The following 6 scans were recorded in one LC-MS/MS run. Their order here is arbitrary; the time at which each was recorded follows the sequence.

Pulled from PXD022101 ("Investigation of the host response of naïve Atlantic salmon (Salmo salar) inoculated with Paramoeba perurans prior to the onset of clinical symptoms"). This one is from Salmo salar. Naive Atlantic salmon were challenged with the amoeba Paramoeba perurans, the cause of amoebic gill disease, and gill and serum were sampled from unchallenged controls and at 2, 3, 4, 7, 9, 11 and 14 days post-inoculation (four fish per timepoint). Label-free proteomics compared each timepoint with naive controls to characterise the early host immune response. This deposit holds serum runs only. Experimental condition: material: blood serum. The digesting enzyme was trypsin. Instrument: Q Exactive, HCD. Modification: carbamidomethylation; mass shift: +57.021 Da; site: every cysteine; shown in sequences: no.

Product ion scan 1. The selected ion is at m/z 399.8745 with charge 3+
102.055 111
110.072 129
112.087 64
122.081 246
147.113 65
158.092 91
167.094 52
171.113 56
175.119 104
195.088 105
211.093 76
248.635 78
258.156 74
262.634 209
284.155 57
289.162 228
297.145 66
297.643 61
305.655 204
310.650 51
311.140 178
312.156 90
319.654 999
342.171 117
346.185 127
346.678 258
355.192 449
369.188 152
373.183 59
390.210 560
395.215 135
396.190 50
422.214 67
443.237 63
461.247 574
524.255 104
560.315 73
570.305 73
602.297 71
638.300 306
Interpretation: TRHENVATGGR (high)
Peak annotations: [(319.654, "b_5++"), (461.247, "y_5"), (390.210, "y_4"), (638.300, "b_5"), (289.162, "y_3"), (262.634, "b_4++"), (311.140, "b_5-NH3++"), (369.188, "b_6++"), (395.215, "b_3"), (110.072, "imm H"), (102.055, "imm E"), (524.255, "b_4"), (175.119, "y_1"), (158.092, "y_1-NH3"), (258.156, "b_2"), (560.315, "y_6"), (112.087, "imm R-NH3"), (443.237, "y_5-H2O"), (373.183, "y_4-NH3"), (171.113, "int VA"), (310.650, "b_5-H2O++"), (396.190, "b_7-NH3++")]
RT (min): 2.2

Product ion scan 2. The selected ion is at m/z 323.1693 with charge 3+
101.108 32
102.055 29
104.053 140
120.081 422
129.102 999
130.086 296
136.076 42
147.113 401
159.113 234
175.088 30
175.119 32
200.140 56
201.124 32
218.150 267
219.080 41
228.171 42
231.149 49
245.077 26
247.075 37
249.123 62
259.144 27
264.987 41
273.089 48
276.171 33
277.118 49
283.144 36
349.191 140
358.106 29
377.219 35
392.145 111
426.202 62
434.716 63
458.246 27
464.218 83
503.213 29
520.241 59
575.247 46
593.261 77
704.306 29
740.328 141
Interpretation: VKFEDMAK (high)
Peak annotations: [(129.102, "y_1-H2O"), (120.081, "imm F"), (147.113, "y_1"), (130.086, "y_1-NH3"), (218.150, "y_2"), (740.328, "y_6"), (104.053, "imm M"), (349.191, "y_3"), (392.145, "int FED"), (464.218, "y_4"), (593.261, "y_5"), (434.716, "y_7++"), (249.123, "int FE-CO"), (426.202, "y_7-NH3++"), (520.241, "int KFED"), (200.140, "y_2-H2O"), (277.118, "int FE"), (575.247, "y_5-H2O"), (228.171, "b_2"), (219.080, "int DM-CO"), (247.075, "int DM"), (276.171, "int KF"), (201.124, "y_2-NH3"), (101.108, "imm K"), (102.055, "imm E"), (245.077, "int ED")]
RT (min): 18.5

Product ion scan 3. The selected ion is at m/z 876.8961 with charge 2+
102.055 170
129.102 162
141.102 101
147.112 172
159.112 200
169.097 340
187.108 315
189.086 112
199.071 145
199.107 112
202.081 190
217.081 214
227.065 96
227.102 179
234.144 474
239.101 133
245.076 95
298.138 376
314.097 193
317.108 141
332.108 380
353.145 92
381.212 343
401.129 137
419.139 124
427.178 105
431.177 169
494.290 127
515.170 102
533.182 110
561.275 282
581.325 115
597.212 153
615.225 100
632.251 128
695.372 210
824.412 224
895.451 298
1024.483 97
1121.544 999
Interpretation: VSEDSNPEAENSLFSK (high)
Peak annotations: [(1121.544, "y_10"), (234.144, "y_2"), (332.108, "int SED"), (298.138, "b_3-H2O"), (381.212, "y_3"), (169.097, "b_2-H2O"), (187.108, "b_2"), (895.451, "y_8"), (561.275, "y_10++"), (824.412, "y_7"), (217.081, "int SE"), (695.372, "y_6"), (159.112, "a_2"), (314.097, "int SED-H2O"), (202.081, "int SN"), (227.102, "int PE"), (147.112, "y_1"), (102.055, "imm E"), (431.177, "b_4"), (129.102, "y_1-H2O"), (199.071, "int SE-H2O"), (317.108, "int DSN"), (632.251, "b_6"), (494.290, "y_4"), (419.139, "int SEDS"), (581.325, "y_5"), (189.086, "int SE-CO"), (199.107, "int PE-CO"), (427.178, "int PEAE"), (615.225, "b_6-NH3"), (1024.483, "y_9"), (227.065, "int ED-H2O"), (245.076, "int ED")]
RT (min): 27.7

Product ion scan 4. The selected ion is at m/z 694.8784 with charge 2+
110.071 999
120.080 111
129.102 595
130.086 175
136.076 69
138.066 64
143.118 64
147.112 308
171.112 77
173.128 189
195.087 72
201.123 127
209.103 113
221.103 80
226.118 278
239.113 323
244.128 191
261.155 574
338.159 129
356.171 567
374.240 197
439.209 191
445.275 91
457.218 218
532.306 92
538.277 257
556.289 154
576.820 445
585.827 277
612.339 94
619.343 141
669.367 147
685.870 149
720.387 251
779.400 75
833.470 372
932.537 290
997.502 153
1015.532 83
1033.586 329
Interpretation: FAHTVITSSALNK (high)
Peak annotations: [(110.071, "imm H"), (129.102, "y_1-H2O"), (261.155, "y_2"), (356.171, "b_3"), (576.820, "y_11-H2O++"), (833.470, "y_8"), (1033.586, "y_10"), (239.113, "int HT"), (147.112, "y_1"), (932.537, "y_9"), (585.827, "y_11++"), (538.277, "b_5-H2O"), (720.387, "y_7"), (457.218, "b_4"), (374.240, "y_3"), (244.128, "y_2-NH3"), (439.209, "b_4-H2O"), (173.128, "int TV-CO"), (130.086, "y_1-NH3"), (556.289, "b_5"), (997.502, "b_10-H2O"), (685.870, "precursor-H2O++"), (669.367, "b_6"), (619.343, "y_6"), (338.159, "b_3-H2O"), (201.123, "int TV"), (209.103, "int AH"), (120.080, "imm F"), (612.339, "y_12-H2O++"), (532.306, "y_5"), (445.275, "y_4"), (221.103, "int HT-H2O")]
RT (min): 22.0

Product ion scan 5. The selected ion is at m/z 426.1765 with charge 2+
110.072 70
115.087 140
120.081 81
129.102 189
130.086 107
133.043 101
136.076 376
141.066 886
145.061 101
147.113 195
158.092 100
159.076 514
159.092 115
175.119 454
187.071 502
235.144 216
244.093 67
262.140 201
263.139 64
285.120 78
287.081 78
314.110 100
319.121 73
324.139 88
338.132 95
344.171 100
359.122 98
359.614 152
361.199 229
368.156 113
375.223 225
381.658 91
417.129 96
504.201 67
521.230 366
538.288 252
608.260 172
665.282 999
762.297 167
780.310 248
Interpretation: ADGSCWR (high)
Peak annotations: [(665.282, "y_5"), (159.076, "a_2"), (187.071, "b_2"), (175.119, "y_1"), (521.230, "y_3"), (780.310, "y_6"), (361.199, "y_2"), (608.260, "y_4"), (762.297, "y_6-H2O"), (159.092, "imm W"), (145.061, "int GS"), (133.043, "imm C(cam)"), (158.092, "y_1-NH3"), (344.171, "y_2-NH3"), (324.139, "y_5-H2O++"), (504.201, "y_3-NH3"), (244.093, "b_3")]
RT (min): 12.0

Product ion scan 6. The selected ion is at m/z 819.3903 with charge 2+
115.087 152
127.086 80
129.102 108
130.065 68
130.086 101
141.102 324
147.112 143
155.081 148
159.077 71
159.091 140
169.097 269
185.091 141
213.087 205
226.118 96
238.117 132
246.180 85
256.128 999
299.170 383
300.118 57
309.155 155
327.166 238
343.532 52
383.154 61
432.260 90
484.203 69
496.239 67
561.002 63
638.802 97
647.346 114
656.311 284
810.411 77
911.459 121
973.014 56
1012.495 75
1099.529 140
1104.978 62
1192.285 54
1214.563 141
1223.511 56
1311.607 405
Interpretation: TGPAPDSTTYTNWVK (high)
Peak annotations: [(256.128, "b_3"), (1311.607, "y_11"), (299.170, "a_4"), (141.102, "int PA-CO"), (656.311, "y_11++"), (169.097, "int PA"), (327.166, "b_4"), (213.087, "int PD"), (309.155, "b_4-H2O"), (155.081, "int GP"), (147.112, "y_1"), (185.091, "int PD-CO"), (1214.563, "y_10"), (159.091, "imm W"), (1099.529, "y_9"), (238.117, "b_3-H2O"), (911.459, "y_7"), (647.346, "y_5"), (129.102, "y_1-H2O"), (130.086, "y_1-NH3"), (226.118, "int GPA"), (432.260, "y_3"), (246.180, "y_2"), (127.086, "int GP-CO"), (810.411, "y_6"), (1012.495, "y_8"), (159.077, "b_2"), (300.118, "int PDS")]
RT (min): 32.2